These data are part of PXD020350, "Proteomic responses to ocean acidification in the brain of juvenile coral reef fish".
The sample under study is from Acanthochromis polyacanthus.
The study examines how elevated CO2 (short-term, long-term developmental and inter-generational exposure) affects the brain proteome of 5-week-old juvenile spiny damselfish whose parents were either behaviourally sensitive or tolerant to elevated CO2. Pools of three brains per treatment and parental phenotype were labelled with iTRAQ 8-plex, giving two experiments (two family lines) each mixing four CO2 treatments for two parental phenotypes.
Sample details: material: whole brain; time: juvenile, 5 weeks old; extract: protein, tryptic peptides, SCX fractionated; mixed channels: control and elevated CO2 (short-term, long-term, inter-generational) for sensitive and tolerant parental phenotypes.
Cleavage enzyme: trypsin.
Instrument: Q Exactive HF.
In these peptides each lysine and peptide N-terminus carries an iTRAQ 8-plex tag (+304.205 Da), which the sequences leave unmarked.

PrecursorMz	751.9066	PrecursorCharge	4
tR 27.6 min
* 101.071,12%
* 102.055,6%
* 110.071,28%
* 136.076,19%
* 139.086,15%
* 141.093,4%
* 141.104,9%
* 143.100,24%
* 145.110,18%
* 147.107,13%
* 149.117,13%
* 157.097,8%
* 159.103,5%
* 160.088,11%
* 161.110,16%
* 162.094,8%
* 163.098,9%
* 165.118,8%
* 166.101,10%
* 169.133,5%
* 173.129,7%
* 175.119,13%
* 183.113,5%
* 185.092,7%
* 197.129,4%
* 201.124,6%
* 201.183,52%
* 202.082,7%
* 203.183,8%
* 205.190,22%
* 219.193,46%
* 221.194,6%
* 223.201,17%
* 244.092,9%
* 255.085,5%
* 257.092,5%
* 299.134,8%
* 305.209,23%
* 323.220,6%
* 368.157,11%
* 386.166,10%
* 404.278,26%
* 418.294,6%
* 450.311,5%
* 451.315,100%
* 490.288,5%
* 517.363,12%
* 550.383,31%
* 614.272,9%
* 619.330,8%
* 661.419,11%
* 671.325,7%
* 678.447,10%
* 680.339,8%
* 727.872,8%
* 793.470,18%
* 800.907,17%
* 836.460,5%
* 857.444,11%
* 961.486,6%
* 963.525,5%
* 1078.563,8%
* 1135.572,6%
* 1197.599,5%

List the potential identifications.
VITETDDGHSIQLPSNSLDQVK
Estimated probability: 0.99

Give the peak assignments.
ion	m/z
y1	451.315
y2	550.383
y3	678.447
y4	793.470
b1	404.278
b2	517.363
b6	963.525
b7	1078.563
b8	1135.572
b10++	680.339
b12++	800.907
b13++	857.444
y3-NH3	661.419
b10-H2O++	671.325
b11-H2O++	727.872
internal PSN	299.134
internal PSNS	386.166
internal PSNSLD	614.272
imm(Q)	101.071
imm(E)	102.055
imm(H)	110.071
intact tag	305.209